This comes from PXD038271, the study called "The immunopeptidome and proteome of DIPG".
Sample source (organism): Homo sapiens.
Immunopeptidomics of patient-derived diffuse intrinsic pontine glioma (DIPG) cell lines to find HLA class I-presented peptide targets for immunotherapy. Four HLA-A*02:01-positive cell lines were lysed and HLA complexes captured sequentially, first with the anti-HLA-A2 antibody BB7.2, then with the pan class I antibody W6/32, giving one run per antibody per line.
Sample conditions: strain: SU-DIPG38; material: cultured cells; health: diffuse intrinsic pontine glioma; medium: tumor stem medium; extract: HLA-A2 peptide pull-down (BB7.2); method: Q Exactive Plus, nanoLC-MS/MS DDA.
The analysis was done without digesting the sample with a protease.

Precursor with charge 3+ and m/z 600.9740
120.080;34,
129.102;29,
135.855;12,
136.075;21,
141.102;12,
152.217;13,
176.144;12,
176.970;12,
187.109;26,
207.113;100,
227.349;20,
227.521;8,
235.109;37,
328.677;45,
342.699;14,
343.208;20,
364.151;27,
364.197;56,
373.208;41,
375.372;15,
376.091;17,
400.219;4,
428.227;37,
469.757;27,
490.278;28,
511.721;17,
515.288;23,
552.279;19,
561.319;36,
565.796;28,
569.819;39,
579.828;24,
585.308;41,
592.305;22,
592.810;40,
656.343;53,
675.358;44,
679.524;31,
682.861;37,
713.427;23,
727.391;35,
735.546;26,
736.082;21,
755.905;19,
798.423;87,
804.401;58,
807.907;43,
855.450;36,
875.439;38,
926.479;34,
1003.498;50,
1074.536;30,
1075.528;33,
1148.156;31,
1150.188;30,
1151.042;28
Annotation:
mz,ion
187.109,y2+
343.208,y3+
490.278,y4+
561.319,y5+
675.358,y6+
804.401,y7+
875.439,y8+
1003.498,y10+
1074.536,y11+
585.308,b6+
656.343,b7+
328.677,b7++
727.391,b8+
364.197,b8++
798.423,b9+
855.450,b10+
428.227,b10++
926.479,b11+
807.907,b17++
120.080,imm F
Best candidate: RTAAANAAAGAAENAFRAP
Confidence: 99%
Other candidates: none
PTMs: none | Molecular formula: C75H121N27O25 | Monoisotopic mass: 1799.9027 Da | Error: -1.4 ppm | Share of listed intensity explained: 48% | Bonds covered: 12 of 18 | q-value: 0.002 | Precursor neutral mass: 1799.900 Da